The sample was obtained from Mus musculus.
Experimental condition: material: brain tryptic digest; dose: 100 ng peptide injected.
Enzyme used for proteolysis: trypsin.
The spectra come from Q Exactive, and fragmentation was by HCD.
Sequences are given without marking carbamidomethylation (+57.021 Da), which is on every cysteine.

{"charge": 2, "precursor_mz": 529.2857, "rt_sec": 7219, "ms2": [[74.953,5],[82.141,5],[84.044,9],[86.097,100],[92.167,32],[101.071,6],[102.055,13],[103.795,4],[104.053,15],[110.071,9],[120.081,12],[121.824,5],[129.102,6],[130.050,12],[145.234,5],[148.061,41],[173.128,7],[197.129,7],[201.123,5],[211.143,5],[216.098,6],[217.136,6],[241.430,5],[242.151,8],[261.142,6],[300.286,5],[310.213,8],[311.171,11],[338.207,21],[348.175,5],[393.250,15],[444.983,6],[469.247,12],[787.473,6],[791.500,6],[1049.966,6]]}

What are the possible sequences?
(pyro)-QLLMLQSLE
ID confidence: 0.99

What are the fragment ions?
148.061 y1 | 261.142 y2 | 348.175 y3 | 338.207 b3 | 469.247 b4 | 130.050 y1-H2O | 84.044 a1 | 197.129 a2 | 310.213 a3 | 173.128 internal SL-CO | 201.123 internal SL | 216.098 internal QS | 242.151 internal LQ | 86.097 Imm-L/I | 101.071 Imm-Q | 102.055 Imm-E | 104.053 Imm-M

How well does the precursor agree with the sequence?
Calculation gives m/z 529.2835, hence an error of +4.1 ppm.

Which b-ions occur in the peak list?
b3 and b4.

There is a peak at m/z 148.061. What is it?
m/z 148.061 is due to y1, that is, the last residue (E), charge 1+.